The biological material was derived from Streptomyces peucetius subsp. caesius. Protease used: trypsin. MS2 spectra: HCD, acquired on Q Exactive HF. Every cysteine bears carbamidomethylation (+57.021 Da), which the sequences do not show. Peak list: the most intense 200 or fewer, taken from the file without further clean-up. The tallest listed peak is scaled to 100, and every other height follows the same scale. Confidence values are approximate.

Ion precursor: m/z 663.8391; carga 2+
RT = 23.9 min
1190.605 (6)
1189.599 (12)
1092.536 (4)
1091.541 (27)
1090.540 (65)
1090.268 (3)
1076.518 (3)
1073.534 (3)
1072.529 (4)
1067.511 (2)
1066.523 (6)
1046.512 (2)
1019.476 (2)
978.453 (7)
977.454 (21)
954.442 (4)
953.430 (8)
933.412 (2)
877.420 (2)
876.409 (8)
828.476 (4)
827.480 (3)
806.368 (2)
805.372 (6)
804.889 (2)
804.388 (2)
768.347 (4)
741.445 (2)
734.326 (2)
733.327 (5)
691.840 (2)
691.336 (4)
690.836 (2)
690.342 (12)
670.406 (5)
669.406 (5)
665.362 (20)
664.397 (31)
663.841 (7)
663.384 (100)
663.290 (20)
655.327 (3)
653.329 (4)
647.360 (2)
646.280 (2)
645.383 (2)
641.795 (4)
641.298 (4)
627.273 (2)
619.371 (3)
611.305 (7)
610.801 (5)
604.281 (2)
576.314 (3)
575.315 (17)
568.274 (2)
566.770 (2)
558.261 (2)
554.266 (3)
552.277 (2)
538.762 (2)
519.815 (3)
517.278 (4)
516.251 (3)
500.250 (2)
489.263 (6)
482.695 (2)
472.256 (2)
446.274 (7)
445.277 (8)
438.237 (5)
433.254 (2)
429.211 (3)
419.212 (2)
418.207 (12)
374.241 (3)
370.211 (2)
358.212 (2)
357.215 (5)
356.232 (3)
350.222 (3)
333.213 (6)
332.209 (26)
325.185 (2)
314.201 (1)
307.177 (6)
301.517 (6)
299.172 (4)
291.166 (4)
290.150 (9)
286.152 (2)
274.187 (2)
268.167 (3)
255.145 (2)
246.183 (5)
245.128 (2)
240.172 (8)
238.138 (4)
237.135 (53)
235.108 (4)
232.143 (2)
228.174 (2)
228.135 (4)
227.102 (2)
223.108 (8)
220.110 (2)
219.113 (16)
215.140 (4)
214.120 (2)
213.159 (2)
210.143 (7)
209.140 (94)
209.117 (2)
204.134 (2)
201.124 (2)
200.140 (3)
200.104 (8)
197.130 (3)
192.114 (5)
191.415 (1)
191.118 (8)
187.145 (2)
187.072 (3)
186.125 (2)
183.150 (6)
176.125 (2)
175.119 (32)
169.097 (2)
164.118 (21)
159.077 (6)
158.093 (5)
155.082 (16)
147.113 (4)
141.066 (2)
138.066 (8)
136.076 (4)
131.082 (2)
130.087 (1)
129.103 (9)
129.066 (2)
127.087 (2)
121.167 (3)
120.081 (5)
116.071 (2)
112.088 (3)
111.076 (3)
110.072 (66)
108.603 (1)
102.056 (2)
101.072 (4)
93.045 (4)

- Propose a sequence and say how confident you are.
  1) HVLTADDEATVR - 99%

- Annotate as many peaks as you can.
  a2	209.140
immonium H	110.072
y10	1090.540
b2	237.135
y1	175.119
y10+i	1091.541
b3-18	332.209
y9	977.454
y5	575.315
y11	1189.599
y6	690.342
y8	876.409
a2+i	210.143
y9+i	978.453
precursor^2	663.841
y4	446.274
int AD-28	159.077
y7	805.372
b3-18+i	333.213
y11+i	1190.605
y1-17	158.093
b2+i	238.138
y10-18	1072.529
y10+2i	1092.536
int LT	215.140
immonium R-17	112.088
int AD	187.072
int LT-18	197.130
precursor-17^2	655.327
y10-18+i	1073.534
b3	350.222
y5+i	576.314
immonium H+i	111.076
immonium E	102.056
int TV	201.124
y3-17	358.212
b4-18	433.254
y1+i	176.125
y2	274.187
int LT-28	187.145
int VL	213.159

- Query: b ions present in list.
  b2 and b3.